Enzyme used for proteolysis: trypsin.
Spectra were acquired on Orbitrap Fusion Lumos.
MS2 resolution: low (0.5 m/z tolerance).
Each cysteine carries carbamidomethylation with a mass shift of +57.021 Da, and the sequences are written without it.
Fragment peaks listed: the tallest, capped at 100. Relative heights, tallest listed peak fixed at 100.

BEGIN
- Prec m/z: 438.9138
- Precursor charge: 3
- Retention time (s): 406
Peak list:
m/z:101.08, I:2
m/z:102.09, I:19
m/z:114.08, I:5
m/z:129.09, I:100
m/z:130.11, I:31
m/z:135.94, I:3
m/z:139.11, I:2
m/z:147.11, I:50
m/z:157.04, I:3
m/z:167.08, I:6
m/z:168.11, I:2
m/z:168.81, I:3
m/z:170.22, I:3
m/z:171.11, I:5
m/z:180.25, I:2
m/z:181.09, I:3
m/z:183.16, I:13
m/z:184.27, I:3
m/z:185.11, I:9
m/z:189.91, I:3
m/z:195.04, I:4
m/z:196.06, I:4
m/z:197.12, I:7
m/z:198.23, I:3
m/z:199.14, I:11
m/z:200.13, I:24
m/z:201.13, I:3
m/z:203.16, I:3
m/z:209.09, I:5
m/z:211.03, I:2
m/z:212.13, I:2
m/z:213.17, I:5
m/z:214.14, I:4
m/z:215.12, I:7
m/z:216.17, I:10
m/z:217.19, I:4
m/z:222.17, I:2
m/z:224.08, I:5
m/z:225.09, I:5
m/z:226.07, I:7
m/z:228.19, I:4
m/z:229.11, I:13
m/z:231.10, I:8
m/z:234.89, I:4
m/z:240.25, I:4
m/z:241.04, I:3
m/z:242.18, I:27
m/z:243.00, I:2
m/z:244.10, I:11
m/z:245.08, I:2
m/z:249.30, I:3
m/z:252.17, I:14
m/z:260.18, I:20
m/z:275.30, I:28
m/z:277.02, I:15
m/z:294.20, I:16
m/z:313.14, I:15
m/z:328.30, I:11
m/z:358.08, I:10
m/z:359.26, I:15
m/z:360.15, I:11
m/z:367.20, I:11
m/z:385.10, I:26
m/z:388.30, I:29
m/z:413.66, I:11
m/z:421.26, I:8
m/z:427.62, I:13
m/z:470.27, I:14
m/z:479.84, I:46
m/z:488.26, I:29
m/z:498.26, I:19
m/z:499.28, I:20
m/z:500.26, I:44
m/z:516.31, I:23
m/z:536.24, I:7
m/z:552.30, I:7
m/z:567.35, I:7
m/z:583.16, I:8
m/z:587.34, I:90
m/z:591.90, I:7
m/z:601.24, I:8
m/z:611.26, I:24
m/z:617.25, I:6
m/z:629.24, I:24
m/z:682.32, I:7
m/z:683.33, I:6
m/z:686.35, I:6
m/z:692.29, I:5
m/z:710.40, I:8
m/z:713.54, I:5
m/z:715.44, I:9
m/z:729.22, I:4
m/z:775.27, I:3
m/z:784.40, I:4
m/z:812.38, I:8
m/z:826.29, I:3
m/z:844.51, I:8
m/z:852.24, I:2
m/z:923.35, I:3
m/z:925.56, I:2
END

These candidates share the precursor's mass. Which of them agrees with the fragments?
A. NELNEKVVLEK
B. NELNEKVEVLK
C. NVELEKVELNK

Which one? B, NELNEKVEVLK. Totals of matched b and y ions: 13 for A, 16 for B and 6 for C.

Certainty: 0.99
Annotated peaks: 129.09 y1-H2O; 147.11 y1; 216.17 a2; 226.07 b2-H2O; 242.18 y2-H2O; 244.10 b2; 260.18 y2; 294.20 y5++; 358.08 y6++ or y9+++; 359.26 y3; 479.84 y8++; 488.26 y4; 587.34 y5; 601.24 y10++; 715.44 y6; 844.51 y7